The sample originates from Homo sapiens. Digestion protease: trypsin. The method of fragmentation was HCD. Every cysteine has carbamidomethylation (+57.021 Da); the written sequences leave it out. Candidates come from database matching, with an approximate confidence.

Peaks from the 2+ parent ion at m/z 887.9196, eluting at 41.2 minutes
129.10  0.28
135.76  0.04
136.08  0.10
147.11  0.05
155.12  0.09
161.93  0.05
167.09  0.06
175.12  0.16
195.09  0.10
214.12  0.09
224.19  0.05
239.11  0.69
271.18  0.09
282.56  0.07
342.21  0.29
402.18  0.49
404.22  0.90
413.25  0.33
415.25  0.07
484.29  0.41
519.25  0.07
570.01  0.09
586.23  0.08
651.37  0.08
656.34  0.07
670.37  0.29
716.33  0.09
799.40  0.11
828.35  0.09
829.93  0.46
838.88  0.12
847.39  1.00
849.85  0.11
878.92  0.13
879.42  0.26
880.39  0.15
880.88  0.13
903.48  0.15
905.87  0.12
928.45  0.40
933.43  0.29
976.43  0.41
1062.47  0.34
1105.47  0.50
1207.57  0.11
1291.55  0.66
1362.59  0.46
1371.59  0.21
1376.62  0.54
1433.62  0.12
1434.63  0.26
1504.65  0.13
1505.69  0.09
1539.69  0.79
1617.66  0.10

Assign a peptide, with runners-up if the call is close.
KAAAAAWEEPSSGN[+0.9840]GTAR
Est. probability: 0.99

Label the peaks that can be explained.
| m/z | ion |
|---|---|
| 175.12 | y1 |
| 214.12 | AAA internal |
| 271.18 | b3 |
| 342.21 | b4 |
| 404.22 | y4 |
| 413.25 | b5 |
| 484.29 | b6 |
| 519.25 | y5 |
| 670.37 | b7 |
| 799.40 | b8 |
| 847.39 | y9 |
| 878.92 | p-H2O 2+ |
| 879.42 | p-NH3 2+ |
| 928.45 | b9 |
| 976.43 | y10 |
| 1105.47 | y11 |
| 1291.55 | y12 |
| 1362.59 | y13 |
| 1371.59 | b14 |
| 1433.62 | y14 |
| 1504.65 | y15 |

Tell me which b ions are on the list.
b3, b4, b5, b6, b7, b8, b9 and b14.

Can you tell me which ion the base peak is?
The annotation at m/z 847.39 is y9, which stands for the last 9 residues (PSSGNGTAR), charge 1+.

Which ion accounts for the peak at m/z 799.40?
What appears at m/z 799.40 is b8, namely the first 8 residues (KAAAAAWE), charge 1+.

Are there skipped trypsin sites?
Cleavage did not occur after K1; the total is 1.